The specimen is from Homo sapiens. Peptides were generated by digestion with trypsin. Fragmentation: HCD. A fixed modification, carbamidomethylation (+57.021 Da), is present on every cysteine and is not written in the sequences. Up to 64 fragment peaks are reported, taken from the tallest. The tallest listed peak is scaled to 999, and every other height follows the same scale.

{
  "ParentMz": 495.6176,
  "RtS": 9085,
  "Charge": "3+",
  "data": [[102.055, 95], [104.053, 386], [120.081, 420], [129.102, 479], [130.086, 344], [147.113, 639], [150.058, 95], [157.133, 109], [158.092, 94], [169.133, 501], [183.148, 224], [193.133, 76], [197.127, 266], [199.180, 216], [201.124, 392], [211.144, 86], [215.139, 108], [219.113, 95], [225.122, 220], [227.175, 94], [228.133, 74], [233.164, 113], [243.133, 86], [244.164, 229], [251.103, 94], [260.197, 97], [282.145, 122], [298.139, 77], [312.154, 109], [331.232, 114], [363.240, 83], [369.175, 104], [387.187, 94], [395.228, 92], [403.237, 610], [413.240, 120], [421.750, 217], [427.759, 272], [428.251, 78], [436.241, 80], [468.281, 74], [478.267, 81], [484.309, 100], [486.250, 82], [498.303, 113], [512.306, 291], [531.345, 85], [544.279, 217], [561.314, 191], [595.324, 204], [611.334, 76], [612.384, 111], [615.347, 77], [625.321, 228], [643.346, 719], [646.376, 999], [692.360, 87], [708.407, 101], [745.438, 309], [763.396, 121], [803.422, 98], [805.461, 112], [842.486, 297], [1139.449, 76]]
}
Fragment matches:
- y6, 646.376
- b6, 643.346
- y1, 147.113
- a2, 169.133
- y1-H2O, 129.102
- TV internal, 201.124
- immonium M, 104.053
- y1-NH3, 130.086
- y7, 745.438
- y8, 842.486
- b5, 512.306
- b2, 197.127
- PTTLM internal, 544.279
- y8++, 421.750
- y8-NH3++, 413.240
- y3, 331.232
- PVN[+0.9840] internal, 312.154
- TL internal, 215.139
- a5, 484.309
- y2, 260.197
- N[+0.9840]TVA internal, 387.187
- y5, 531.345
- y9-H2O++, 478.267
- a6, 615.347
Candidate peptides:
- VPTTLMPVN[+0.9840]TVALK: almost certain
Mods: deamidation on N9
Molecular formula: C67H117N15O20S
Monoisotopic mass: 1483.8320 Da
Precursor error: -0.7 ppm
From protein: Mitochondrial antiviral-signaling protein (MAVS, Q7Z434)
Location: 298-311